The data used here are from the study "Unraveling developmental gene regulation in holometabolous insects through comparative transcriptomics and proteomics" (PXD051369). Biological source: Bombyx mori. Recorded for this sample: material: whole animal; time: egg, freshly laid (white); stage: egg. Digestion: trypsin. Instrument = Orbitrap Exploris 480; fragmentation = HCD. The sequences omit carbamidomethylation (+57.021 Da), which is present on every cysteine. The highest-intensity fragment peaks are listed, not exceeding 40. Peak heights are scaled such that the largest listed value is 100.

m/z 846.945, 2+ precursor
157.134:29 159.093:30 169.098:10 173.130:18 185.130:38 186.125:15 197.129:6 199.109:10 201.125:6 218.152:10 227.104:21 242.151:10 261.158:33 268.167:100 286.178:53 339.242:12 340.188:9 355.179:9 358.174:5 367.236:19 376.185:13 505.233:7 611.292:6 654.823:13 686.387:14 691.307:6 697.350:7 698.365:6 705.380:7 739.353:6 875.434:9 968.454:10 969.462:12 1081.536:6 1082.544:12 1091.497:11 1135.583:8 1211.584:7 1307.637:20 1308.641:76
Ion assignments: 218.152 is y2, 969.462 is y8, 1082.544 is y9, 1211.584 is y10, 1308.641 is y11, 654.823 is y11 2+, 185.130 is b2, 286.178 is b3, 201.125 is y2-NH3, 268.167 is b3-H2O, 367.236 is b4-H2O, 157.134 is a2
Call: ALTVPELTLQM[Oxidation]FDAK
Match confidence: strong, 90%
Other possibilities: n/a
Mods: oxidation on M11
Monoisotopic mass: 1691.8804 Da
Bond coverage: 7 of 14
Precursor neutral mass: 1691.875 Da